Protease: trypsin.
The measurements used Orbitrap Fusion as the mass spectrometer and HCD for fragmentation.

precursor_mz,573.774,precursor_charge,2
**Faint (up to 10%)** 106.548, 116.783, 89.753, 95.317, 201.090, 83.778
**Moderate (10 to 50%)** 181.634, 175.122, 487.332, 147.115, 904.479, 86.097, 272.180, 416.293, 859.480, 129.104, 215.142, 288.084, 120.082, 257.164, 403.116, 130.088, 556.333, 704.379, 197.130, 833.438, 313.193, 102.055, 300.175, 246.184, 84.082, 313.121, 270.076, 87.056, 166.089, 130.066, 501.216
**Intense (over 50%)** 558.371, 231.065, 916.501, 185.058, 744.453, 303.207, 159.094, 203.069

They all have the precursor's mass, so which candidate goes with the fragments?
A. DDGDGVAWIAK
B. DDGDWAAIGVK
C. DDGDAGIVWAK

Answer B: DDGDWAAIGVK.

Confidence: 99%
Peak identities: 84.082 is K-NH3 immonium, 86.097 is L/I immonium, 129.104 is y1-H2O, 130.088 is y1-NH3, 147.115 is y1, 159.094 is W immonium, 203.069 is a2, 231.065 is b2, 246.184 is y2, 270.076 is b3-H2O, 288.084 is b3, 303.207 is y3, 313.193 is AAIG internal, 403.116 is b4, 416.293 is y4, 487.332 is y5, 558.371 is y6, 744.453 is y7, 859.480 is y8, 916.501 is y9